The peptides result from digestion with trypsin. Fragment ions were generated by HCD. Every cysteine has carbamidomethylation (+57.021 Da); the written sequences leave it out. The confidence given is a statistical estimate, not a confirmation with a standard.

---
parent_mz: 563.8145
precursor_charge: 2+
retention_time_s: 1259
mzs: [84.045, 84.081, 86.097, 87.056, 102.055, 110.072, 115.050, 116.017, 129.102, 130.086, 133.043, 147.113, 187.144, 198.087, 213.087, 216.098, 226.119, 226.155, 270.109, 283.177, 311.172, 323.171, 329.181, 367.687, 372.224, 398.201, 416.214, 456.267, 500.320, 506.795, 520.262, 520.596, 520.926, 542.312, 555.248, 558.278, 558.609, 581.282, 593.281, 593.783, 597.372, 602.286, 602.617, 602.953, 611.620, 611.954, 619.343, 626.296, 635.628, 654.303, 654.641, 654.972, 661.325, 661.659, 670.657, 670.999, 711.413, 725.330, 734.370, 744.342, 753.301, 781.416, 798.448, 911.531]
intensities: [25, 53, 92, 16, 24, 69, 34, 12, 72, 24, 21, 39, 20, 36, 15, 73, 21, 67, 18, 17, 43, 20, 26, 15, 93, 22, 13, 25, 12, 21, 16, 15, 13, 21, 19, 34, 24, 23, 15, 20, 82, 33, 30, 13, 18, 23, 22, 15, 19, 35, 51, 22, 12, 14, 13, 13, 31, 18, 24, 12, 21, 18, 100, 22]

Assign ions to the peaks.
y1 +K: 147.113
y3 +PQ: 372.224
y4 +K: 500.320
y5 +P: 597.372
y6 +N: 711.413
y7 +S: 798.448
y8 +L: 911.531
y8²⁺: 456.267
y9²⁺ +T: 506.795
b1 +[+43.0058]-A: 115.050
b2 +T: 216.098
b3 +L: 329.181
b4 +S: 416.214
y1-H2O: 129.102
y1-NH3: 130.086
y7-NH3: 781.416
b2-H2O: 198.087
b3-H2O: 311.172
b4-H2O: 398.201
a1: 87.056
internal-PQ: 226.119
internal-PK: 226.155
imm(Q-NH3): 84.045
imm(K-NH3): 84.081
imm(L/I): 86.097

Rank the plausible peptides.
#1 [+43.0058]-ATLSNPKPQK | firm

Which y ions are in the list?
y1, y3, y4, y5, y6, y7, y8 and y9.

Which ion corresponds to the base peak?
The peak at m/z 798.448 is the ion y7, which here means the last 7 residues (SNPKPQK), charge 1+.

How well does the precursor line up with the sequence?
The calculated m/z is 563.8144, so the error is +0.2 ppm.